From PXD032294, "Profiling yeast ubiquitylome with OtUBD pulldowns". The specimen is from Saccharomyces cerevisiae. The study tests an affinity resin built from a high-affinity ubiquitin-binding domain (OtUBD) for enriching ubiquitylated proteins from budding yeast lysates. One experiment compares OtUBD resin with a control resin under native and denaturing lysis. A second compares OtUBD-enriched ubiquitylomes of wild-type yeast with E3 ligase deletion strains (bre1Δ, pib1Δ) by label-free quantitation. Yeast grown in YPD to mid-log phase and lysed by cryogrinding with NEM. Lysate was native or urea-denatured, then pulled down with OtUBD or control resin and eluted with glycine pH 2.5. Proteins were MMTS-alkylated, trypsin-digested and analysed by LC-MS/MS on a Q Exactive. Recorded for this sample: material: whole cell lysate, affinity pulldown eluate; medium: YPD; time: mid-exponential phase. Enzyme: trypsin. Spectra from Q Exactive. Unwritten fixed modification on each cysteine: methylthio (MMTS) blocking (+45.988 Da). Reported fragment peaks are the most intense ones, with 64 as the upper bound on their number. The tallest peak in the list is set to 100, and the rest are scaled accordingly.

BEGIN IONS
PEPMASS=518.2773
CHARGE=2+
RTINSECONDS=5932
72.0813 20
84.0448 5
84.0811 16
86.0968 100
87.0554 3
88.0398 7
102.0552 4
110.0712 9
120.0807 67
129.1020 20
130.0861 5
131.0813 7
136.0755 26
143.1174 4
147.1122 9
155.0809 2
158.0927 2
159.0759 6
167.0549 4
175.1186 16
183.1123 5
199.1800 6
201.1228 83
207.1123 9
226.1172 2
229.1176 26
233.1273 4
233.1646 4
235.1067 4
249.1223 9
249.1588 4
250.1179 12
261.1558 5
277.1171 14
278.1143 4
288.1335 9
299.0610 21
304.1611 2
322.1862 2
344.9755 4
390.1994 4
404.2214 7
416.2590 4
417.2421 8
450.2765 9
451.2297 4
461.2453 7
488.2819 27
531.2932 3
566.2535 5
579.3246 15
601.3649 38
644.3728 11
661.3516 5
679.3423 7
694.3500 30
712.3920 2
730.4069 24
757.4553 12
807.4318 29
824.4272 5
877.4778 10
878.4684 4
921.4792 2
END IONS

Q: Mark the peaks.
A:
y1 +R	175.12
y2 +E	304.16
y3 +I	417.24
y4 +A	488.28
y5 +L	601.36
y6 +E	730.41
y7 +F	877.48
b2 +AS	159.08
y1-NH3	158.09
y6-H2O	712.39
b3-H2O	288.13
a2	131.08
int FEL	390.20
immonium E-H2O	84.04
immonium L/I	86.10
immonium E	102.06
immonium F	120.08

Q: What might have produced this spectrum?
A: ASFELAIER, 99%